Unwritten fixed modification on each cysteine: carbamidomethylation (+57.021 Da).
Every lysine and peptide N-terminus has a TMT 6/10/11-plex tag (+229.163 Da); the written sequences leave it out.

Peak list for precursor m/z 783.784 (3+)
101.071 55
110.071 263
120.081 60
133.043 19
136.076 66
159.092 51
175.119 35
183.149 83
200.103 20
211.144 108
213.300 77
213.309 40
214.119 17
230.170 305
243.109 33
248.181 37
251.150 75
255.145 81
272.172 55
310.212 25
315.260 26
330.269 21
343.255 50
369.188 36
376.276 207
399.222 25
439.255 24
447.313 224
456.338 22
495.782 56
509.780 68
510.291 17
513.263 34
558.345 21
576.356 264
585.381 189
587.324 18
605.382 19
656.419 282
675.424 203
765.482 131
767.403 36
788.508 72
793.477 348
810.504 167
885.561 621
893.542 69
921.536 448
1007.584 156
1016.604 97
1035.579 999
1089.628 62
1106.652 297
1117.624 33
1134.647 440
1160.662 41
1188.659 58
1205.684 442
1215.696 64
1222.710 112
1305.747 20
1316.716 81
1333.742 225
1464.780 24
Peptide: ILEAHQNVAQMPLVEAK, 99%
Modified residues: only the fixed ones
Elemental formula: C99[13C]8H179N25[15N]2O29S
Bond coverage: 16 of 16
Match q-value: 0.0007
Taxon: Homo sapiens
Precursor neutral mass: 2348.330 Da
Order not fixed by the main ion series: none
Fragment assignments: b7 at 1035.579 | y6 at 885.561 | b6 at 921.536 | b9 at 1205.684 | b8 at 1134.647 | b5 at 793.477 | intact tag at 230.170 | a8 at 1106.652 | b4 at 656.419 | y3 at 576.356 | Imm-H at 110.071 | b10 at 1333.742 | y2 at 447.313 | y1 at 376.276 | y4 at 675.424 | b3 at 585.381 | a7 at 1007.584 | a5 at 765.482 | int PL at 211.144 | y7 at 1016.604 | int PL-CO at 183.149 | b10-NH3 at 1316.716 | y5 at 788.508 | a6 at 893.542 | b7-NH3++ at 509.780 | y9 at 1215.696 | b9-NH3 at 1188.659 | Imm-Q at 101.071 | b1 at 343.255 | b8-NH3 at 1117.624 | int QN at 243.109 | a1 at 315.260 | int PLV at 310.212 | b11 at 1464.780 | int PLVE at 439.255 | b2 at 456.338 | y3-H2O at 558.345 | int AQ at 200.103 | a10 at 1305.747 | int PLVEA at 510.291 | int NV at 214.119

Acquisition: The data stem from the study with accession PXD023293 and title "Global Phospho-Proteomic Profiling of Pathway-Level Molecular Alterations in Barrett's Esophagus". Organism(s): Homo sapiens. Recorded for this sample: material: esophageal biopsy; multiplexed: Barrett's esophagus, paired adjacent normal and non-Barrett's control biopsies. Protein cleavage by trypsin. The mass spectrometer was Q Exactive HF-X. The peak lists were processed by MaxQuant, which moves fragments of known charge to their 1+ m/z.